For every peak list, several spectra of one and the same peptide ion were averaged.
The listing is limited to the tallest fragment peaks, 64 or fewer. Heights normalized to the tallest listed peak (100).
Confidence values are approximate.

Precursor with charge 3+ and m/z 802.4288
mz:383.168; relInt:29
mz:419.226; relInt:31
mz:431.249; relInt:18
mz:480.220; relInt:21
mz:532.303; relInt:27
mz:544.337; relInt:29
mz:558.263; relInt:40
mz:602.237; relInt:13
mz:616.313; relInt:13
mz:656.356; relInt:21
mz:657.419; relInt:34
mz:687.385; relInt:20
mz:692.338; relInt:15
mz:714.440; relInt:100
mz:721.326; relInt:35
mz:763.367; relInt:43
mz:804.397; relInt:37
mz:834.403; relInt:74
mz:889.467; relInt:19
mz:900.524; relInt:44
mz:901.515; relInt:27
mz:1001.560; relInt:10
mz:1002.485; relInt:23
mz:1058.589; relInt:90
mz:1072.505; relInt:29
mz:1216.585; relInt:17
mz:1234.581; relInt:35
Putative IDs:
1. LYAAIC(cam)AAPAMTLGTWGLLNGLK	99%
Modified residues: carbamidomethylation on C6
Calculated monoisotopic mass: 2404.2647 Da
Share of listed intensity explained: 69%
Order not fixed by the main ion series: L1-A4, P9-A10, M11-T12, N20-K23
Fragment annotation: 419.23 = b4; 431.25 = y4; 532.30 = b5; 544.34 = y5; 657.42 = y6; 692.34 = b6; 714.44 = y7; 763.37 = b7; 834.40 = b8; 900.52 = y8; 901.52 = y8+i; 1001.56 = y9; 1002.49 = b10; 1058.59 = y10; 1216.59 = b12-18; 1234.58 = b12

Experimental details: The sample comes from Zea mays. The method of fragmentation was CID.